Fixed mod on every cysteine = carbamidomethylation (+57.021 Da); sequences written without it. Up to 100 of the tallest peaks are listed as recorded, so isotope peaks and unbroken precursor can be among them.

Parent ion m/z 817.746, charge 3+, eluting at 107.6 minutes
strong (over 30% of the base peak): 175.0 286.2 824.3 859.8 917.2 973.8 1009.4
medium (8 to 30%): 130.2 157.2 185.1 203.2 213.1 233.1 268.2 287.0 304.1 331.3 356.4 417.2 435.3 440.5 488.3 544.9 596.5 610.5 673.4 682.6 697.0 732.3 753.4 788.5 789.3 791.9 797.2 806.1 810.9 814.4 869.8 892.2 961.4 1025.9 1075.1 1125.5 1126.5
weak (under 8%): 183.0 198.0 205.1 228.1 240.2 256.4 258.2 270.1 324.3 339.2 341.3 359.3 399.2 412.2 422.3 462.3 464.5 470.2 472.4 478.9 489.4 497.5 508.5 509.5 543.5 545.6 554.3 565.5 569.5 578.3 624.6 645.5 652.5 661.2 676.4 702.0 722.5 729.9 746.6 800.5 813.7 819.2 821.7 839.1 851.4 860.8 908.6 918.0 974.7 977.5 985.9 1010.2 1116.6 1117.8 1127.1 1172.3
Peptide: TTTMALDAALAAFIEEATSPDRR (0.99)
Modifications: none
Theoretical neutral mass: 2450.2111 Da
Intensity explained: 52%
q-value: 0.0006
Source protein: Threonine--tRNA ligase (thrS, A0A2N9AS65)
Protein's organism: Methylorubrum extorquens
Residues whose order the peaks leave open: A11-D21
Fragment assignments:
| m/z | ion |
|---|---|
| 175.0 | y1 |
| 331.3 | y2 |
| 732.3 | y13(2+) |
| 788.5 | y14(2+) |
| 824.3 | y15(2+) |
| 859.8 | y16(2+) |
| 917.2 | y17(2+) |
| 973.8 | y18(2+) |
| 1009.4 | y19(2+) |
| 1125.5 | y21(2+) |
| 203.2 | b2 |
| 304.1 | b3 |
| 435.3 | b4 |
| 157.2 | y1-H2O |
| 185.1 | b2-H2O |
| 286.2 | b3-H2O |
| 417.2 | b4-H2O |
| 488.3 | b5-H2O or y13(3+) |

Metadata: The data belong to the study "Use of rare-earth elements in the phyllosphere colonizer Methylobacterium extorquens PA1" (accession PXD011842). organism=Methylorubrum extorquens PA1. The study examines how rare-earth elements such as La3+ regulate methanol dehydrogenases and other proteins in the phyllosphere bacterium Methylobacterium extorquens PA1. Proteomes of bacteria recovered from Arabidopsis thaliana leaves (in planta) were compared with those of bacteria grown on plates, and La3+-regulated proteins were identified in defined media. Sample details: strain: PA1; material: bacterial cells. enzyme=trypsin. Fragment spectra were generated by HCD and measured on Orbitrap Fusion. Fragment m/z values are accurate only to about 0.5.